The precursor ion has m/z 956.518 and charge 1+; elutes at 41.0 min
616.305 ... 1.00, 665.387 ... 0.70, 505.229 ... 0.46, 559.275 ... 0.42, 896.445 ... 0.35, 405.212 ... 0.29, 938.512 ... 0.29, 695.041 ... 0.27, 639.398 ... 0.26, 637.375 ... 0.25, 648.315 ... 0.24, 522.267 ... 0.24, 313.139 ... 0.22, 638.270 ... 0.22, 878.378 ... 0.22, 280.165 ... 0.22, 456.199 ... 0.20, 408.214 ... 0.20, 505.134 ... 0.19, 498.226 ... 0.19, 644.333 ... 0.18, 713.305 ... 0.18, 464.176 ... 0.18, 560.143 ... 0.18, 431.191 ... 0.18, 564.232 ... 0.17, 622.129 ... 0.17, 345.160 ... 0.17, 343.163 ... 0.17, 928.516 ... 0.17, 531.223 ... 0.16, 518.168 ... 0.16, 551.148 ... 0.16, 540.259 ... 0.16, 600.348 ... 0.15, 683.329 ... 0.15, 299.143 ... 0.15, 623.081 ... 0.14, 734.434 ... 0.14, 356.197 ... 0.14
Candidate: LVQGPGLSW
Reliability: 90%
Modifications: none | Theoretical neutral mass: 955.5127 Da | Intensity explained: 29% | Taxon: Homo sapiens | Measured neutral mass: 955.511 Da
Fragment annotation: 405.212 -> y3; 559.275 -> y5; 616.305 -> y6; 665.387 -> b7; 734.434 -> b8-H2O; 938.512 -> precursor-H2O

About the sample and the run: The sample analysed here came from Homo sapiens. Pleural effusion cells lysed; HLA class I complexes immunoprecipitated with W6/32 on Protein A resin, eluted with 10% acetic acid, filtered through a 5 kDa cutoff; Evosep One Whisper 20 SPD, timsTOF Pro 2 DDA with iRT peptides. Conditions of this sample: material: pleural effusion cells; clinical group: epithelioid malignant pleural mesothelioma; extract: HLA class I peptides (W6/32 immunoprecipitation). Sample preparation did not include digestion with a protease. For these measurements the instrument was Bruker Daltonics timsTOF series.